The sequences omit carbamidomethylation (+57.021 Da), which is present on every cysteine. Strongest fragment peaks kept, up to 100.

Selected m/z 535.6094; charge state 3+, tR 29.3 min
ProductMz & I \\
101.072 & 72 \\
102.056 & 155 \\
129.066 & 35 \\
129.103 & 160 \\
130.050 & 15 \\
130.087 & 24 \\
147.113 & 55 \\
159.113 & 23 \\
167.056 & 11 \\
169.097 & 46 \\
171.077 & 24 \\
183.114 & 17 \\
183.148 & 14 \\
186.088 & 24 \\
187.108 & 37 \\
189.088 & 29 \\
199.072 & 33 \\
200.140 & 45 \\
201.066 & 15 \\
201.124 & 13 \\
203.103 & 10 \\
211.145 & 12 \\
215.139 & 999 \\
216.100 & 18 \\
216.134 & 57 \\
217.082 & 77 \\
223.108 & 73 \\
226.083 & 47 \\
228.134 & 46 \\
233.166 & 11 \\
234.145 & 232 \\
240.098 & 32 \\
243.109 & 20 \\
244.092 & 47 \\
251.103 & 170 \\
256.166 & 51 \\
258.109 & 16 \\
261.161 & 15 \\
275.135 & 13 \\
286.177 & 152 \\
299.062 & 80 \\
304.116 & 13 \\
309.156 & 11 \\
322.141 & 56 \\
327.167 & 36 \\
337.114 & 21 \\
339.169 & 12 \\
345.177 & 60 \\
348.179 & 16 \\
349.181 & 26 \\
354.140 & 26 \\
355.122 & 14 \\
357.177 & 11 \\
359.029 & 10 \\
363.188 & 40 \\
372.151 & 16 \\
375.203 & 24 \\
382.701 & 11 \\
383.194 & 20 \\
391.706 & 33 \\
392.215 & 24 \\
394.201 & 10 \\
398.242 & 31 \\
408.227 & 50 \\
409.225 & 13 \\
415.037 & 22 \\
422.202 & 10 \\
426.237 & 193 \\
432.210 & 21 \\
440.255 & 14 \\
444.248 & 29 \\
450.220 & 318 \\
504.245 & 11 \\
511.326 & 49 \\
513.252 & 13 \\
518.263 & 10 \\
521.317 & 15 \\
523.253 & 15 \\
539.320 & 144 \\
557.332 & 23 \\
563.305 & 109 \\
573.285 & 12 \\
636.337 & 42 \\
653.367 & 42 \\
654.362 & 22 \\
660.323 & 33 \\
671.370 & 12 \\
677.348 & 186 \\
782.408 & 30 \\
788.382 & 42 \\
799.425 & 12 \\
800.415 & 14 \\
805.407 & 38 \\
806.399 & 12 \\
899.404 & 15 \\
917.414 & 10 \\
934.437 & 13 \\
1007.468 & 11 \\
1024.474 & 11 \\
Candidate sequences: {"ESKVINEQNISESK": "high"}
Modifications: none | Molecular formula: C66H113N19O27 | Theoretical neutral mass: 1603.8053 Da | Mass error: +0.6 ppm | Bonds covered: 12 of 13 | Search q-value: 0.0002 | Taxon: Marchantia polymorpha | Measured neutral mass: 1603.806 Da
Fragment annotation: y1 +K = 147.113, y2 +S = 234.145, y3 +E = 363.188, y4 +S = 450.220, y5 +I = 563.305, y6 +N = 677.348, y7 +Q = 805.407, b2 +ES = 217.082, b3 +K = 345.177, b4 +V = 444.248, b5 +I = 557.332, b6 +N = 671.370, b7 +E = 800.415, y1-H2O = 129.103, y1-NH3 = 130.087, y2-H2O = 216.134, y4-H2O = 432.210, y6-NH3 = 660.323, y7-NH3 = 788.382, y7-H2O 2+ = 394.201, y8-NH3 = 917.414, b2-H2O = 199.072, b3-H2O = 327.167, b4-H2O = 426.237, b5-H2O = 539.320, b6-H2O = 653.367, b7-H2O = 782.408, b7-H2O 2+ = 391.706, b9-NH3 2+ = 513.252, a1 = 102.056, a2 = 189.088, IS-H2O internal = 183.114, IN-CO internal = 200.140, IS internal = 201.124, NE-CO internal = 216.100, NE-H2O internal = 226.083, IN internal = 228.134, EQ-H2O internal = 240.098, QN internal = 243.109, NE internal = 244.092, EQ internal = 258.109, SES internal = 304.116, INE-H2O internal = 339.169, NEQ-H2O internal = 354.140, INE internal = 357.177, NEQ internal = 372.151, Q immonium = 101.072

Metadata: The sample was prepared from Marchantia polymorpha. The study sets up miniTurbo-based proximity biotin labelling in the liverwort Marchantia polymorpha, using the plasma membrane SNARE proteins MpSYP12A and MpSYP13B as baits. Streptavidin pulldowns are compared with a Myc co-immunoprecipitation approach to identify candidate interactors of each SNARE. The proteins underwent trypsin digestion. For these measurements the instrument was Q Exactive and fragmentation was done by HCD.